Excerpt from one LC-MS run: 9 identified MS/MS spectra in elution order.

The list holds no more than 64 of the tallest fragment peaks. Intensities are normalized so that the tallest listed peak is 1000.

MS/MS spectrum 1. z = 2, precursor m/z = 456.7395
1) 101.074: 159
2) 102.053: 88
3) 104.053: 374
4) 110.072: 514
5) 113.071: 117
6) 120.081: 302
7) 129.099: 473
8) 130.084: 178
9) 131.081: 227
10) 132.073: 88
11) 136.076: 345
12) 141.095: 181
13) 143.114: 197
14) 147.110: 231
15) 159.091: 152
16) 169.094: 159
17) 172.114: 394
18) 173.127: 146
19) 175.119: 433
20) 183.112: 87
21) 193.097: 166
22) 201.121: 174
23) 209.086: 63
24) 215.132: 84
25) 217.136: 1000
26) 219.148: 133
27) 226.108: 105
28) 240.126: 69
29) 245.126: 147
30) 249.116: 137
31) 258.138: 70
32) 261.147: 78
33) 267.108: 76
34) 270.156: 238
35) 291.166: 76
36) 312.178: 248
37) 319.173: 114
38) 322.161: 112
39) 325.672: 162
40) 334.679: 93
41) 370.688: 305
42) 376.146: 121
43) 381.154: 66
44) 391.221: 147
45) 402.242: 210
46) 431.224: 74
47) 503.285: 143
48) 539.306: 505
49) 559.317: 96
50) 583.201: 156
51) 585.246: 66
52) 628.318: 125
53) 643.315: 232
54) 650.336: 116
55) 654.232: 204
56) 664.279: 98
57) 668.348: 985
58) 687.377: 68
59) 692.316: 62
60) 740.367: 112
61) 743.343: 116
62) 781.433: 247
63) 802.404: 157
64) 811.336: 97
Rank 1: MIEHNIR
Match probability: 99%
Mods: none; Formula: C38H65N13O11S; Cleavages seen: 5 of 6
Annotation:
a2+	217.136
y5+	668.348
immonium H	110.072
y4+	539.306
y1+	175.119
immonium M	104.053
y6+	781.433
y4++	270.156
y3+	402.242
y5-H2O++	325.672
y6++	391.221
y5-H2O+	650.336
y5++	334.679
internal-EHN	381.154

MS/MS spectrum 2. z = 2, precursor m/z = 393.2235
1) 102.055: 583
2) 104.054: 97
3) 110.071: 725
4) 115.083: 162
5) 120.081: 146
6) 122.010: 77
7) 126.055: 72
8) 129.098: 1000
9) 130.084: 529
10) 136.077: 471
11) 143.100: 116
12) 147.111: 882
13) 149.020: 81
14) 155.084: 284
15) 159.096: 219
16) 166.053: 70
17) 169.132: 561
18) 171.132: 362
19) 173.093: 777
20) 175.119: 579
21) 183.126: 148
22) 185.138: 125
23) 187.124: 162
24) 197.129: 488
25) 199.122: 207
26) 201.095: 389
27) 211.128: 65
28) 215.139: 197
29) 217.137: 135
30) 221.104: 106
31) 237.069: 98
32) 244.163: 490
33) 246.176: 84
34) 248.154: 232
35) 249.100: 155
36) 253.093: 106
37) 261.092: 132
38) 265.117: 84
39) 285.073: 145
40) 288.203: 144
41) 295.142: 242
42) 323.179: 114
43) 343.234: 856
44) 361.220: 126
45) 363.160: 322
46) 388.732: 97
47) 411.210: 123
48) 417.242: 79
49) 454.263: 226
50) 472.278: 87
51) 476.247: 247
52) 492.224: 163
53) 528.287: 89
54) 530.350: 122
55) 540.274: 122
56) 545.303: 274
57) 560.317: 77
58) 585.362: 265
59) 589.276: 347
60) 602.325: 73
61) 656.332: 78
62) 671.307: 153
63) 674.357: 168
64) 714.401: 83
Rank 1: AEIEPVK
Match probability: 99%
Mods: none; Formula: C35H60N8O12; Cleavages seen: 6 of 6
Annotation:
y1+	147.111
y3+	343.234
a2+	173.093
immonium E	102.055
y1-NH3+	130.084
y5+	585.362
y4-H2O+	454.263
b5+	540.274
y4+	472.278
y2+	246.176
y6+	714.401

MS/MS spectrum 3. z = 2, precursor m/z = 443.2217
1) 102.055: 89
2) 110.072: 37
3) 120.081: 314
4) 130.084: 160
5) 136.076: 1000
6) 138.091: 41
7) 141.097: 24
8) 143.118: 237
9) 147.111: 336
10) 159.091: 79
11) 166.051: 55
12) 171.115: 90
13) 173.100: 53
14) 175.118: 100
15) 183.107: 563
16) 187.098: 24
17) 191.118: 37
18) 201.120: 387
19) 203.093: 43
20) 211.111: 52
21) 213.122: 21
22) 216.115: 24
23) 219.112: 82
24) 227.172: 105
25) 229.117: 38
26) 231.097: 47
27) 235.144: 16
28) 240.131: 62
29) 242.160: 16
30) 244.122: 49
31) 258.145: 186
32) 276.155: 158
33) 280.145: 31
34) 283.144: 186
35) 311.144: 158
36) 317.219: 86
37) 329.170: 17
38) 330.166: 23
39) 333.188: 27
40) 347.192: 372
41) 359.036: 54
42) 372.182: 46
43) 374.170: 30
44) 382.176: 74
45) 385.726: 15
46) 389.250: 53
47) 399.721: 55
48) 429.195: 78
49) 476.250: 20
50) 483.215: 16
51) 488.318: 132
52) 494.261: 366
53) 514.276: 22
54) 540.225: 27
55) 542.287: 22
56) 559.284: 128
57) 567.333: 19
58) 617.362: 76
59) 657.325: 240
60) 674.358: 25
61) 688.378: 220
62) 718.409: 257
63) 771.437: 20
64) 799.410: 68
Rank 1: EVYFAEK
Match probability: 98%
Mods: none; Formula: C42H60N8O13; Cleavages seen: 5 of 6
Annotation:
immonium Y	136.076
a2+	201.120
y3+	347.192
y4+	494.261
y1+	147.111
immonium F	120.081
y5+	657.325
y2-H2O+	258.145
y1-NH3+	130.084
y2+	276.155
a1+	102.055
internal-FA	219.112
internal-YFA	382.176
b2-H2O+	211.111
b2+	229.117
internal-FA-CO	191.118
b3-H2O+	374.170
y3-NH3+	330.166
y4-H2O+	476.250
y5++	329.170

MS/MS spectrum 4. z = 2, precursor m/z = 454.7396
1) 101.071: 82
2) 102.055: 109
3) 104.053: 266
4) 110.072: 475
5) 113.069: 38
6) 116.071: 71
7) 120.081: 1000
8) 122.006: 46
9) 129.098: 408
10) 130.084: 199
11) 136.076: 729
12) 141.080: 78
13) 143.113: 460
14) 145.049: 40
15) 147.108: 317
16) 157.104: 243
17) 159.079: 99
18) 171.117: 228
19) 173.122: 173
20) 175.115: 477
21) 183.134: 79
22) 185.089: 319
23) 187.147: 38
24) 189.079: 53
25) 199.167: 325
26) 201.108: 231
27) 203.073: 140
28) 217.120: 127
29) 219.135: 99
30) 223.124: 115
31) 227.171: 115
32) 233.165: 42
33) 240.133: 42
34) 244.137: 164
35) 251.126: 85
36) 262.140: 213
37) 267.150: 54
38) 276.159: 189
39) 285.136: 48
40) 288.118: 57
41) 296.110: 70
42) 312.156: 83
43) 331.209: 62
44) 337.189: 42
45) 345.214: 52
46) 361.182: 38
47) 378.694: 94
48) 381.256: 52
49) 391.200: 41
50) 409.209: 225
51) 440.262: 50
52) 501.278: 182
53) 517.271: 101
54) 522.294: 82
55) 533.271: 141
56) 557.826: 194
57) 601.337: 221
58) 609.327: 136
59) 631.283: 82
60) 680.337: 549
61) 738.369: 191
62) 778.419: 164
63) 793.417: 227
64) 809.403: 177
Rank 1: VAESLFDK
Match probability: 99%
Mods: none; Formula: C41H65N9O14; Cleavages seen: 6 of 7
Annotation:
immonium F	120.081
y3+	409.209
y2+	262.140
y6+	738.369
y7+	809.403
y5+	609.327
immonium E	102.055
y4+	522.294
y3-H2O+	391.200

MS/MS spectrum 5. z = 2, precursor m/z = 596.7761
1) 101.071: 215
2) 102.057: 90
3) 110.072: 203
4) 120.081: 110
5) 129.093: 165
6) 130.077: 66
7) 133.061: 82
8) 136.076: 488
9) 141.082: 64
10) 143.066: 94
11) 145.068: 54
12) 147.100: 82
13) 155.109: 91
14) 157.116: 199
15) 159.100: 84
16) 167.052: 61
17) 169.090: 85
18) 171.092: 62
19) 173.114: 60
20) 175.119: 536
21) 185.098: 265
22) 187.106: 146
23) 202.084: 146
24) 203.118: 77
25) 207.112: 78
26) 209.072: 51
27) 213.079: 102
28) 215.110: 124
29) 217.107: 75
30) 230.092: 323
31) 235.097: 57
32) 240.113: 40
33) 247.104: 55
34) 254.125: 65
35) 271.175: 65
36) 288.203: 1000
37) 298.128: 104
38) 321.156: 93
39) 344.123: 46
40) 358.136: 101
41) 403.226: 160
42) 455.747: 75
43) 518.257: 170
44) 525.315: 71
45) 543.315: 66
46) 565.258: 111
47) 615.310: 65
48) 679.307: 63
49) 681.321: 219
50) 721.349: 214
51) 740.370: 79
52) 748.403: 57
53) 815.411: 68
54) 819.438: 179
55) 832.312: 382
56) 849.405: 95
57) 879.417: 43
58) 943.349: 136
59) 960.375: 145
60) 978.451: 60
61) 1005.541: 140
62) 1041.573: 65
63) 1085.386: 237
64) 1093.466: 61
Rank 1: VDEQGVC[Methylthio]LQR
Match probability: 90%
Mods: methylthio (MMTS) blocking on C7; Formula: C47H81N15O17S2; Cleavages seen: 6 of 9
Annotation:
y1+	175.119
immonium Q	101.071
y6+	721.349
a2+	187.106
y4+	565.258
y7+	849.405
y9+	1093.466
y8+	978.451

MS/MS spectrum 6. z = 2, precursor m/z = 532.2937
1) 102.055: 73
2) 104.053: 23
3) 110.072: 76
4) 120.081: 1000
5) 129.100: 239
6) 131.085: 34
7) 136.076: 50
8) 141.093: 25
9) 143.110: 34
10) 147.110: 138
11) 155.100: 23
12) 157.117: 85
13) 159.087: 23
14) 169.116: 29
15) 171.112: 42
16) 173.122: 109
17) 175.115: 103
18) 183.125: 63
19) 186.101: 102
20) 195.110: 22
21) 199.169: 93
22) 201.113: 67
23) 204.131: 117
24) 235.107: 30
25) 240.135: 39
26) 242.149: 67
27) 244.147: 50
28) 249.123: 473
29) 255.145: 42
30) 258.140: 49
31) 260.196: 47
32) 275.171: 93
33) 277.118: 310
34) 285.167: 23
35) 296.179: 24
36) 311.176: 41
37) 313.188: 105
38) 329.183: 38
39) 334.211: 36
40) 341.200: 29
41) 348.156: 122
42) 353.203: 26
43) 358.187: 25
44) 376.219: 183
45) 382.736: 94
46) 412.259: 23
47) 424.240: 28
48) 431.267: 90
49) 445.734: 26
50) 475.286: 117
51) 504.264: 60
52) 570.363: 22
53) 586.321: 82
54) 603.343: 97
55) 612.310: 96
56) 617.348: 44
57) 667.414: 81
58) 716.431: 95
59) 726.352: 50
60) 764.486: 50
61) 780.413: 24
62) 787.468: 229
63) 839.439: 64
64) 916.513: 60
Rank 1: FEALQVTAGK
Match probability: 99%
Mods: none; Formula: C48H78N12O15; Cleavages seen: 7 of 9
Annotation:
immonium F	120.081
a2+	249.123
b2+	277.118
y8+	787.468
y4+	376.219
b3+	348.156
y5+	475.286
internal-ALQ	313.188
y6+	603.343
y7+	716.431
y3+	275.171
y6-NH3+	586.321
immonium E	102.055
internal-LQ	242.149
y9+	916.513
internal-QVT	329.183
internal-ALQV	412.259

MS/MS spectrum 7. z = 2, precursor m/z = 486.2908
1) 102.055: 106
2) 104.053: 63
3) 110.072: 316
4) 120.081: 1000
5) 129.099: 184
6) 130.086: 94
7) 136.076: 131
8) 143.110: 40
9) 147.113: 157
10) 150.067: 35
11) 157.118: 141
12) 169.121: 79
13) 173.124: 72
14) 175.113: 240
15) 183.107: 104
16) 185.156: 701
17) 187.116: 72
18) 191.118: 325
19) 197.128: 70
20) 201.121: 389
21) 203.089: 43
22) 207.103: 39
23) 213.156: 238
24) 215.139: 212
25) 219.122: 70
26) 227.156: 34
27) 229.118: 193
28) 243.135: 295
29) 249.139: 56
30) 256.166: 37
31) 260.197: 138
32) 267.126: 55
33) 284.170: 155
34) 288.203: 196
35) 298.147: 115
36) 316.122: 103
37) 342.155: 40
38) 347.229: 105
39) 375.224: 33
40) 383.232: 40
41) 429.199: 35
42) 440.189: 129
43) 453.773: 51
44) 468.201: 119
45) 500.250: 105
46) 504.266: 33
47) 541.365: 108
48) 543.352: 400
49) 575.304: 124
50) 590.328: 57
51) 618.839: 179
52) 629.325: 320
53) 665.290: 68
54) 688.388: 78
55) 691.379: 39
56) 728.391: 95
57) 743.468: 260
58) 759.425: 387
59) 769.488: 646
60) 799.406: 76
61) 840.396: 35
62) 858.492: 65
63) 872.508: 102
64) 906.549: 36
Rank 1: IVAIAEDIK
Match probability: 90%
Mods: none; Formula: C44H78N10O14; Cleavages seen: 8 of 8
Annotation:
y7+	759.425
y1+	147.113
y2+	260.197
y5+	575.304
immonium E	102.055
y1-NH3+	130.086
y6+	688.388
y8+	858.492
y4+	504.266
y3+	375.224

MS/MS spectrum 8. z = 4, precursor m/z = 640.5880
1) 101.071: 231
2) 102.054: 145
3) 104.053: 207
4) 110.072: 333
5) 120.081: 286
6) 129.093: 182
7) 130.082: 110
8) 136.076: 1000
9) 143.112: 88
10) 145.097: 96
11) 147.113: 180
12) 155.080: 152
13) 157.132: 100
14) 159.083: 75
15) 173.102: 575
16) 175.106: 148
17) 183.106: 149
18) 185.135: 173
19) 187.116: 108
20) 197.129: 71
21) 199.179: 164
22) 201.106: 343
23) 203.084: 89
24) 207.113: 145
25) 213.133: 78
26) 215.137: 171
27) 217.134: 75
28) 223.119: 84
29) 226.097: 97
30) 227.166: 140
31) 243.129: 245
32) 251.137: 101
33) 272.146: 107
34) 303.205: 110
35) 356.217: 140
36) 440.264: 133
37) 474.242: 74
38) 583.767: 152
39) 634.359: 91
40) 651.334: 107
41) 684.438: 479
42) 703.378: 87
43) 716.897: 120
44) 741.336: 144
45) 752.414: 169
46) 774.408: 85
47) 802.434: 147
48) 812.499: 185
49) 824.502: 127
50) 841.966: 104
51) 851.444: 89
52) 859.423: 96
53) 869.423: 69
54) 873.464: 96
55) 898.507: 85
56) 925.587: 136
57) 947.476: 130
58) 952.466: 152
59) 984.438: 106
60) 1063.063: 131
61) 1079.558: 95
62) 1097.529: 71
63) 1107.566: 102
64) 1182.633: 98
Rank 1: EAAYSNQILHHLTQEALSIHGVK
Match probability: 90%
Mods: none; Formula: C113H179N33O35; Cleavages seen: 9 of 22
Annotation:
immonium Y	136.076
immonium H	110.072
immonium Q	101.071
y1+	147.113
a1+	102.054
y4+	440.264
y19++	1063.063
y8+	824.502
y13++	716.897
y3+	303.205
y15++	841.966
y11+	1182.633
b15-H2O++	859.423
y16++	898.507
Further peaks fit a co-eluting peptide: ELLLQPVIISR [z=2] - b3+ 356.217, y6+ 684.438, y7+ 812.499, y8+ 925.587

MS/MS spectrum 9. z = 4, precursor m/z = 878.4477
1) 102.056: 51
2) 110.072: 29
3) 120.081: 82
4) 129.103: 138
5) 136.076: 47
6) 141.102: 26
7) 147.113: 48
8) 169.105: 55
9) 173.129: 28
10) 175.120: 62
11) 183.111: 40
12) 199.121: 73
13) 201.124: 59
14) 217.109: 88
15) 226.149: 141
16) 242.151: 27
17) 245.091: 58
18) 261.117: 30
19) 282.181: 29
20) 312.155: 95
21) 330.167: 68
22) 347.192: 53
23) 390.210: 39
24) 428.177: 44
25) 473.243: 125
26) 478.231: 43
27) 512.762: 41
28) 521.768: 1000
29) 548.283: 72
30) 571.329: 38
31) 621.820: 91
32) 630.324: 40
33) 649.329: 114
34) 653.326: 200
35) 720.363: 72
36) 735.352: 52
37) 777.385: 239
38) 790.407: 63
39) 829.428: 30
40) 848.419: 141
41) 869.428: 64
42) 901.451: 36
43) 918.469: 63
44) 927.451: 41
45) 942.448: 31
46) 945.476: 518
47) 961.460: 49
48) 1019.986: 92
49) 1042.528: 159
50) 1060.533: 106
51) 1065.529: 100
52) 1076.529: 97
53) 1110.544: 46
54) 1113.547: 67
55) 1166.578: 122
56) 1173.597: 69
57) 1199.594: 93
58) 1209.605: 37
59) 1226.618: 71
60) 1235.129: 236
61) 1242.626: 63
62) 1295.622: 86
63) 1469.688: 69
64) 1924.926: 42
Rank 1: ESLSKPGDFVLSVLTDQPKPGSDAPPAGATSASGAR
Match probability: 90%
Mods: none; Formula: C151H244N42O54; Cleavages seen: 17 of 35
Annotation:
y12++	521.768
y11+	945.476
y9+	777.385
b24++	1235.129
y12+	1042.528
y10+	848.419
y11++	473.243
y7+	649.329
b10+	1060.533
y23++	1076.529
b3-H2O+	312.155
b23++	1199.594
y22++	1019.986
b12-H2O++	621.820
immonium F	120.081
y6+	548.283
y8+	720.363
b24-NH3++	1226.618
b11+	1173.597
y17+	1469.688
b3+	330.167
y13+	1113.547
b12-H2O+	1242.626
y18-H2O++	790.407
y1+	175.120
internal-SL	201.124
y17++	735.352
a1+	102.056
b9+	961.460
internal-PGSDA	428.177
y11-H2O+	927.451
y12-H2O++	512.762
internal-SL-H2O	183.111
y4+	390.210
internal-SL-CO	173.129

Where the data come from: organism=Gallus gallus. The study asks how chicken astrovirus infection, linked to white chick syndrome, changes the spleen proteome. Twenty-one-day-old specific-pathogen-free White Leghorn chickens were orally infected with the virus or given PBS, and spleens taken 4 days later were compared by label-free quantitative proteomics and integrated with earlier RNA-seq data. Experimental condition: strain: specific-pathogen-free White Leghorn; material: spleen; time: 4 days post-infection. Proteolysis was carried out with trypsin. MS used: Q Exactive.